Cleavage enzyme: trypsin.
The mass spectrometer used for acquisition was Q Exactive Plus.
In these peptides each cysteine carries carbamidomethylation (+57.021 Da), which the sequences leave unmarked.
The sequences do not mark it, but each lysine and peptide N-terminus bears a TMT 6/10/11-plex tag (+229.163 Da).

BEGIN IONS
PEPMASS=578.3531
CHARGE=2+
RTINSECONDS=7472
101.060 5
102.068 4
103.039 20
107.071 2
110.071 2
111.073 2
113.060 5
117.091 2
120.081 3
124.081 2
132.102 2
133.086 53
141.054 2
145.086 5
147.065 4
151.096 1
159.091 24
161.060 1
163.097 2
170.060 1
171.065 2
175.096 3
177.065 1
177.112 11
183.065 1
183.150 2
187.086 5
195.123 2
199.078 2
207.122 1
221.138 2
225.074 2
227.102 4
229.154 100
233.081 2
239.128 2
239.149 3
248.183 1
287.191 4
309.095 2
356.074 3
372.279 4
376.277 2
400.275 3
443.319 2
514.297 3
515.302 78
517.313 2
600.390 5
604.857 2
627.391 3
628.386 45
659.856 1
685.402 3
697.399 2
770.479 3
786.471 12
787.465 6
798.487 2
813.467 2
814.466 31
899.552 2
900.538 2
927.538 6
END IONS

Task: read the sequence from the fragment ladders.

Precursor: m/z 578.3531; charge: 2+; neutral mass: 1154.692 Da.

Stepping through the b ions from the N-terminus, beginning from a proton (1.007):
b1 287.191: +286.184 = G with the terminal +229.16
b2 400.275: +113.084 = L/I
b3 515.302: +115.027 = D
b4 628.386: +113.084 = L/I
b5 814.466: +186.080 = W
MH+ less water exceeds the last b ion by 323.22, corresponding to an unassigned stretch

Sequence with mass gaps: GLDLW[gap 323.22]. Read L as L or I.

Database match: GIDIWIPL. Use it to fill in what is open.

- IPL: calculated 323.221, observed 323.22
Whole peptide: calculated 1154.690 Da, measured 1154.692.

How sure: almost certain, 99%
Matched peaks:
229.154  y2+
515.302  b3+
628.386  b4+
814.466  b5+
159.091  immonium W
786.471  a5+
600.390  a4+
287.191  b1+
372.279  a2+
400.275  b2+
132.102  y1+